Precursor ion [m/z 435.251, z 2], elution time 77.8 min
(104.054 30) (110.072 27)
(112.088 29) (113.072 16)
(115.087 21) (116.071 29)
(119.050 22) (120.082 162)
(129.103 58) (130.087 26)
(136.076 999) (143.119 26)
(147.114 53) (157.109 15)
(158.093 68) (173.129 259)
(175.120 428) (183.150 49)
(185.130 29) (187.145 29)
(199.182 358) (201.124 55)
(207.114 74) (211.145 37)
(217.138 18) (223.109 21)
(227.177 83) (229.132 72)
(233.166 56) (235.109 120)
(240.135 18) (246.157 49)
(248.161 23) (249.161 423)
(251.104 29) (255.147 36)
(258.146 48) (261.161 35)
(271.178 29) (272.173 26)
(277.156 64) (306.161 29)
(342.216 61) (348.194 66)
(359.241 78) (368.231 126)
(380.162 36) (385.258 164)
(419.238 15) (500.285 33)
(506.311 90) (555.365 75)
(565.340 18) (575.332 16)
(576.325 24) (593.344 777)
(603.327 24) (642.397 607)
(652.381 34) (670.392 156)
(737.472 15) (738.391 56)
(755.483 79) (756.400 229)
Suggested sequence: LYSFLAR, high, 99%
Monoisotopic mass: 868.4807 Da
Share of listed intensity explained: 56%
Backbone bonds with an ion: 5 of 6
From protein: Large ribosomal subunit protein eL18 (RPL18, A0A1D8PK43)
Taxon: Candida albicans
Neutral mass: 868.487 Da
Peak identities:
175.120  y1
246.157  y2
359.241  y3
506.311  y4
593.344  y5
277.156  b2
157.109  y1-H2O
158.093  y1-NH3
229.132  y2-NH3
342.216  y3-NH3
575.332  y5-H2O
738.391  y6-H2O
249.161  a2
185.130  internal LA
207.114  internal SF-CO
223.109  internal YS-CO
233.166  internal FL-CO
235.109  internal SF
251.104  internal YS
261.161  internal FL
348.194  internal SFL
112.088  imm. R-NH3
120.082  imm. F
136.076  imm. Y
Another precursor seems to contribute: LLSGLPIR (2+, m/z 434.79): b2 227.177, y3 385.258, y5 555.365, y6 642.397, y7 755.483

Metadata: The origin of the sample is Candida albicans. Sample conditions: material: isolated mitochondria; extract: FASP trypsin digest. The digest was prepared with trypsin. The peptide ions were fragmented by HCD; the mass spectrometer was LTQ Orbitrap Elite.